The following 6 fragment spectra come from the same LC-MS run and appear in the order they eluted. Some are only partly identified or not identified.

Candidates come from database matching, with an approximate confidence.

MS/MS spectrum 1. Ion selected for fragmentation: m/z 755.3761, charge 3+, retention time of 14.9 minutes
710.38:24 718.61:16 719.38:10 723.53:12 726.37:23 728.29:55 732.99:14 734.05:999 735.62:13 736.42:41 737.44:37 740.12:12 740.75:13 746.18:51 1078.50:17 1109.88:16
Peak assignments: -
Best hit: no peptide assigned

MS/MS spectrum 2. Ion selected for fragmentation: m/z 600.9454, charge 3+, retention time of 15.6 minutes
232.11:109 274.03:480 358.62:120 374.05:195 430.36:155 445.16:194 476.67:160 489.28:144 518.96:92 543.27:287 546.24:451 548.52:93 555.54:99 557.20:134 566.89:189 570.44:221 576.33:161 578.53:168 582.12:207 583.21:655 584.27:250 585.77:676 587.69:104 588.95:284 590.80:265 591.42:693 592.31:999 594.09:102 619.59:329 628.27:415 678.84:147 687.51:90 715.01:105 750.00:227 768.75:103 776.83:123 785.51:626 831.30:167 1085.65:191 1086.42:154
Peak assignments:
- 232.11: y2
- 374.05: y4
- 489.28: y5
- 546.24: y6
- 274.03: y6^2+
- 358.62: y8^2+
- 831.30: y9
- 678.84: y15^2+
- 445.16: b4
- 543.27: b11^2+
- 628.27: b13^2+
- 750.00: b16^2+
- 785.51: b17^2+
- 476.67: b10-H2O^2+
- 590.80: b12-H2O^2+
- 619.59: b13-H2O^2+
Best hit: PAM[Oxidation]EPGNGSLDLGGDAAGR
Match probability: 0.90
Error: +2.0 ppm
Explained intensity: 42%
Backbone bonds with an ion: 8 of 18
Protein: Heterogeneous nuclear ribonucleoprotein U (Hnrnpu, Q8VEK3)

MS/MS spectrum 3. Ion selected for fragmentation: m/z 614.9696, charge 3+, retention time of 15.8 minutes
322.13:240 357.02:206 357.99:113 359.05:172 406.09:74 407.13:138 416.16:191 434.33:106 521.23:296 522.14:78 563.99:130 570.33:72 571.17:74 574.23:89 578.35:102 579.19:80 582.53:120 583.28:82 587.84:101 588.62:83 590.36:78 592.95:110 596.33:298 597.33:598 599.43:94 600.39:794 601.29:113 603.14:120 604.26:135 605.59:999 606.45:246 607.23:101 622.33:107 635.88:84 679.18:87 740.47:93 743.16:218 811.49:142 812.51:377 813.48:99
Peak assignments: -
Best hit: none found

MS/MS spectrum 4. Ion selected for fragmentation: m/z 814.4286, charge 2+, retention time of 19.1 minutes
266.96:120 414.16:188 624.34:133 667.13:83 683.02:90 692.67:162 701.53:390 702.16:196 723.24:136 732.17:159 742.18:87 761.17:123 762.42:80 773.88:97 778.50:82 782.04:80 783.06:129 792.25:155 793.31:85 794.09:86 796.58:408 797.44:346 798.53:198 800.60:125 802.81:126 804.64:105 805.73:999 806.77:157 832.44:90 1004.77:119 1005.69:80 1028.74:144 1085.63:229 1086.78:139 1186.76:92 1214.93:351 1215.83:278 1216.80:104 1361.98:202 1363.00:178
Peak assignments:
- 266.96: y2
- 414.16: y3
- 624.34: y5
- 832.44: y7
- 1028.74: y9
- 1085.63: y10
- 1186.76: y11
- 701.53: y13^2+
- 796.58: b8
- 1004.77: b10
- 1214.93: b12
- 1361.98: b13
- 732.17: b14^2+
- 692.67: y13-H2O^2+
- 778.50: b8-H2O
- 805.73: parent-H2O^2+
- 1005.69: b10 isotope
- 1086.78: y10 isotope
- 1215.83: b12 isotope
- 1363.00: b13 isotope
Best hit: LISQTGPVHAPIFTM[Oxidation]
Match probability: 0.99
Error: -0.8 ppm
Explained intensity: 64%
Backbone bonds with an ion: 9 of 14
Protein: Interleukin enhancer-binding factor 3 (Ilf3, Q9Z1X4)

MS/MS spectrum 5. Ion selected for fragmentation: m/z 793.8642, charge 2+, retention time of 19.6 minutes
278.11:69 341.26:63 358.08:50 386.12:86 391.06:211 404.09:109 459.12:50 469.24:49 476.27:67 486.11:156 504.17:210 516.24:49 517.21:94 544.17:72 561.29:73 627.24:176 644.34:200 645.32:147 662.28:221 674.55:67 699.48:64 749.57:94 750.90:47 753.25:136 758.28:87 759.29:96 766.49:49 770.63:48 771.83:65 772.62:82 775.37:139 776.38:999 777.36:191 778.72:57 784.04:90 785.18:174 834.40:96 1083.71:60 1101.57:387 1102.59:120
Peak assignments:
- 504.17: y5
- 834.40: y8
- 1101.57: y11
- 358.08: b3
- 486.11: b4
- 753.25: b7
- 469.24: b4-NH3
- 1102.59: y11 isotope
Best hit: NNEQPGLC[Carbamidomethyl]GLSNLGN
Match probability: 0.85
Competing matches: something unlisted 0.15
Error: -1.0 ppm
Explained intensity: 23%
Backbone bonds with an ion: 4 of 14
Protein: Ubiquitin carboxyl-terminal hydrolase 15 (Usp15, Q8R5H1)

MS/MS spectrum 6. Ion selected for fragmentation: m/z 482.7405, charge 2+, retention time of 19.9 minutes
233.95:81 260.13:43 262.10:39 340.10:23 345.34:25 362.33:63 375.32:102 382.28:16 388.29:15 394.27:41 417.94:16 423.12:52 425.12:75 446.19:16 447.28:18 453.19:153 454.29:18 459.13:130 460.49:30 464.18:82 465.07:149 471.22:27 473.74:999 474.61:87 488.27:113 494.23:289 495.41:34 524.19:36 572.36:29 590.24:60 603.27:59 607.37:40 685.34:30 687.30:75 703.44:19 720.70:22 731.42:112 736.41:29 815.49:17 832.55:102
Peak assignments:
- 233.95: y2
- 362.33: y3
- 590.24: y5
- 262.10: b2
- 375.32: b3
- 488.27: b4
- 603.27: b5
- 731.42: b6
- 832.55: b7
- 459.13: y4-H2O
- 572.36: y5-H2O
- 685.34: y6-H2O
- 471.22: b4-NH3
- 473.74: parent-H2O^2+
Best hit: NFILDQTN
Match probability: 0.99
Error: +0.3 ppm
Explained intensity: 58%
Backbone bonds with an ion: 6 of 7
Protein: Heterogeneous nuclear ribonucleoprotein U (Hnrnpu, Q8VEK3)

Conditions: Taxonomy: Mus musculus. Kif21b or control IgG immunoprecipitation from E18 cortex lysate, TCA precipitation, reduction/alkylation, Lys-C/trypsin digestion, C18 desalting; nano-LC C18 90 min gradient, positive DDA top20 CID, injected in triplicate. Conditions of this sample: material: brain cortex; time: embryonic day 18. Digestion protease: trypsin. The instrument was Orbitrap Exploris 480, and the fragmentation method was CID. Fragment tolerance: 0.5 m/z.